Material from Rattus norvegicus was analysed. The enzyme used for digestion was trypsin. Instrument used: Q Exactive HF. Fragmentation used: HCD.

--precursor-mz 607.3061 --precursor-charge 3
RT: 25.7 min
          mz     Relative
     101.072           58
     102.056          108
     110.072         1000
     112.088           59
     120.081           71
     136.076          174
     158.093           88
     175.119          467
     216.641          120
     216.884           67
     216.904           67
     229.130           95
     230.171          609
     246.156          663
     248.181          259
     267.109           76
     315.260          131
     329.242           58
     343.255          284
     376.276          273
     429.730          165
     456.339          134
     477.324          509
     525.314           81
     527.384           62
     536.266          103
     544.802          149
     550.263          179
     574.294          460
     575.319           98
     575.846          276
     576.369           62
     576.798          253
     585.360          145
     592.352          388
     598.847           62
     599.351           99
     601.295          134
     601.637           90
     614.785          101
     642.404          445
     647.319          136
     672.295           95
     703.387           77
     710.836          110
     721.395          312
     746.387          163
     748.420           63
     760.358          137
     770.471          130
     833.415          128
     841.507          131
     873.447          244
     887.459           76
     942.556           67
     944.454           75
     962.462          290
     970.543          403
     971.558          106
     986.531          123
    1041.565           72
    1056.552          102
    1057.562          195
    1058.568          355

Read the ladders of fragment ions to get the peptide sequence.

The precursor is at m/z 607.3061, its charge is 3+, and its neutral mass is 1818.896 Da.

Starting from water plus a proton (19.018), the y series reads from the C-terminus:
y1 376.276: +357.258 = K(+229.16)
y2 477.324: +101.048 = T
y3 592.352: +115.028 = maybe D
y4 721.395: +129.043 = E
Interval from the last y ion to the full peptide (MH+): 1098.51 = a stretch of undetermined residues

b series, N-terminal end first, starting from the mass of a proton (1.007):
b 647.319: +646.312 = a stretch of undetermined residues
b 746.387: +99.068 = V
b 833.415: +87.028 = S
b 962.462: +129.047 = E

Across the two ladders, b 962.462 to the complement of y 721.395: 137.05 = H

What the steps support is <gap 646.312>VSEHE<gap 115.028>TK[TMT6plex]; they leave the rest open.

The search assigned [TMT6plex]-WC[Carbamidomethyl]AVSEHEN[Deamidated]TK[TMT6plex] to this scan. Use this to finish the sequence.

Gap 646.312 -> [TMT6plex]-WC[Carbamidomethyl]A (646.310)
Gap 115.028 -> N[Deamidated] (115.027)
The whole peptide comes to 1818.898 Da, against 1818.896 measured.

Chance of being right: 99%
Assigned peaks:
y(1) +K[TMT6plex]: 376.276
y(2) +T: 477.324
y(3) +N[Deamidated]: 592.352
y(4) +E: 721.395
y(5)++ +H: 429.730
b(3) +[TMT6plex]-WC[Carbamidomethyl]A: 647.319
b(4) +V: 746.387
b(5) +S: 833.415
b(6) +E: 962.462
b(7)++ +H: 550.263
b(8)++ +E: 614.785
b(9)++ +N[Deamidated]: 672.295
y(3)-NH3: 575.319
y(4)-H2O: 703.387
b(6)-H2O: 944.454
p-NH3+++: 601.637
imm(E): 102.056
imm(H): 110.072
intact tag: 230.171